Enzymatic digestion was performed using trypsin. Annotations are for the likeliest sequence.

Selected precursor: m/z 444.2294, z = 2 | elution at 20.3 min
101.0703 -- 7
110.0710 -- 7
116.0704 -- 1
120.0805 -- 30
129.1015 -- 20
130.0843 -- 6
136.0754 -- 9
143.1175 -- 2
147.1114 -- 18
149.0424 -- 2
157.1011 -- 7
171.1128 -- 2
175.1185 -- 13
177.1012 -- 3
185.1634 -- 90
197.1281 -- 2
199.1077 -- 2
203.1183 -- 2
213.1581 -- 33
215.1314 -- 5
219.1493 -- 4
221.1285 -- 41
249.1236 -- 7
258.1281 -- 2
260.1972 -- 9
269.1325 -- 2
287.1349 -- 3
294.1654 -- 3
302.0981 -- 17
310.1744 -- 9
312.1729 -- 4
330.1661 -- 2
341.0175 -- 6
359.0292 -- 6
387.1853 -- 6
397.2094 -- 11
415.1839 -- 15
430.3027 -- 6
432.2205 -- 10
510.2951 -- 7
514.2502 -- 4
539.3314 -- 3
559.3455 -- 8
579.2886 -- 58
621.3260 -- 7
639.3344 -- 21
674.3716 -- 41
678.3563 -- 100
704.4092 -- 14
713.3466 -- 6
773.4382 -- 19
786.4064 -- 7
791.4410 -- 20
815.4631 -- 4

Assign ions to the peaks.
147.1114  y(1)
310.1744  y(2)
397.2094  y(3)
510.2951  y(4)
639.3344  y(5)
786.4064  y(6)
249.1236  b(2)
129.1015  y(1)-18
130.0843  y(1)-17
621.3260  y(5)-18
221.1285  a(2)
330.1661  internal-EIS
120.0805  imm F
136.0754  imm Y

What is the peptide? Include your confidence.
TFEISYK
Est. probability: 99%
Not ruled out: none close
Likely also present: LVDEGLIK (2+), giving b(2) 213.1581, y(2) 260.1972, y(4) 430.3027, b(5) 514.2502, y(5) 559.3455, y(6) 674.3716, y(7) 773.4382